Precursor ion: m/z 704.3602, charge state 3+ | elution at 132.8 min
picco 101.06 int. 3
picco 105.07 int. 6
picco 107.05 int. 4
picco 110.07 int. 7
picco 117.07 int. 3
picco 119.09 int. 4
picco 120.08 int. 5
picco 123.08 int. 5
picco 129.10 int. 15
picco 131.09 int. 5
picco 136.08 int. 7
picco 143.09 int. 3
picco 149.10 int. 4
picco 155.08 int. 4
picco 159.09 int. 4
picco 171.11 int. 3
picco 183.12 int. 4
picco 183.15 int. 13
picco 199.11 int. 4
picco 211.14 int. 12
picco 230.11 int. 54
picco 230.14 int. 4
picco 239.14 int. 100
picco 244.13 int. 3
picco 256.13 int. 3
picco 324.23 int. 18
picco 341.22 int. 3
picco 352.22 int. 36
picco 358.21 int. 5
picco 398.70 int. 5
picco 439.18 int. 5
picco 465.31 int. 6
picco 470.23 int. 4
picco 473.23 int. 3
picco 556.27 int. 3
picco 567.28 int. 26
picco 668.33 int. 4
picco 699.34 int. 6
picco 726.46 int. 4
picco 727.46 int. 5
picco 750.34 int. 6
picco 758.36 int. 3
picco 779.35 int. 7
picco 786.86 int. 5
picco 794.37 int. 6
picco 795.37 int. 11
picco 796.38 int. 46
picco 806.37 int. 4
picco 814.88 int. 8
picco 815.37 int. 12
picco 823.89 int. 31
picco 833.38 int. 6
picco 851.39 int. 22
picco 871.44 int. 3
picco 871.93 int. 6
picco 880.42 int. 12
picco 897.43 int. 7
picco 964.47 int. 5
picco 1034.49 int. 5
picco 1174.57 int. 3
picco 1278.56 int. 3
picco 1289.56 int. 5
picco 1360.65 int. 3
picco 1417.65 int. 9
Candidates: {"(fo)-IPLLGPTLEDHTPPEDKPN": "85%", "none of these": "15%"}
Modified residues: formylation on the N-terminus; Matched intensity: 71%; Source protein: Cytochrome b-c1 complex subunit 10, mitochondrial (QCR10, P37299); Position in protein: 59-77; Protein's organism: Saccharomyces cerevisiae; Observed mass: 2110.059 Da; Stretches of unproven order: I1-P2, P6-L8, E9-D10, P14-E15, P18-N19
Fragment ions:
110.07 → immonium H
155.08 → internal-GP
171.11 → internal-LG
199.11 → internal-PT
211.14 → a(2)
230.11 → y(2)
239.14 → b(2)
244.13 → internal-DK
256.13 → internal-GPT
324.23 → a(3)
352.22 → b(3)
358.21 → y(3)
398.70 → y(7)^2
439.18 → internal-PPED
465.31 → b(4)
470.23 → internal-PEDK
473.23 → y(4)
567.28 → internal-PPEDK
699.34 → y(6)
779.35 → y(7)-17
786.86 → y(14)-17^2
795.37 → y(14)^2
796.38 → y(7)
814.88 → y(15)-18^2
815.37 → y(15)-17^2
823.89 → y(15)^2
871.93 → y(16)-17^2
880.42 → y(16)^2
897.43 → y(8)
1034.49 → y(9)
1278.56 → y(11)

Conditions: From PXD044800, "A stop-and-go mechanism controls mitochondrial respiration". Sample origin: Saccharomyces cerevisiae. Sample details: material: mitochondria. The proteins underwent trypsin digestion. The spectra were recorded on Orbitrap Exploris 480.